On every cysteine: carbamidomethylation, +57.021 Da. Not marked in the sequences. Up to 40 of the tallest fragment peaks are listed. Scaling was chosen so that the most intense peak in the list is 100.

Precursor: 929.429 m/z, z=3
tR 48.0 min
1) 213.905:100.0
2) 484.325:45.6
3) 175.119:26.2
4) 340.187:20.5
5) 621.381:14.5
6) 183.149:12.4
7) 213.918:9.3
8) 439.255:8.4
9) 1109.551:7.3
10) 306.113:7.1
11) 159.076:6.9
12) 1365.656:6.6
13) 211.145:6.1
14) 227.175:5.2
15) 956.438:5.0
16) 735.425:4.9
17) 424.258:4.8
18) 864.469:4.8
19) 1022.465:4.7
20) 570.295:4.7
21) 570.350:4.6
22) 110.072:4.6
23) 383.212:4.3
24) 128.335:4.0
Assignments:
* 175.12 = y1
* 484.33 = y4
* 621.38 = y5
* 735.43 = y6
* 864.47 = y7
* 1109.55 = y9
* 1365.66 = y11
* 956.44 = y16^2+
* 159.08 = b2
* 306.11 = b3
* 183.15 = internal PI-CO
* 211.15 = internal PI
* 340.19 = internal PIE
* 439.26 = internal PIEV
* 570.30 = internal PIEVM
* 110.07 = Imm-H
Match: SAM(ox)PIEVMMNETAQQNMENHPVIR
P(correct): 60%
Other candidates: SAM(ox)PLEVMMNETAQQNMENHPVIR (15%); SAMPIEVM(ox)MNETAQQNMENHPVIR (10%); other (15%)
Neutral mass: 2785.265 Da

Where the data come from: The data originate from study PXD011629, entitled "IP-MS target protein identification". Sample details: material: SDS-PAGE gel band of immunoprecipitate; treatment: immunoprecipitation with monoclonal antibody; extract: antibody pull-down, in-gel digest. The peptides result from digestion with trypsin. The peptide ions were fragmented by HCD.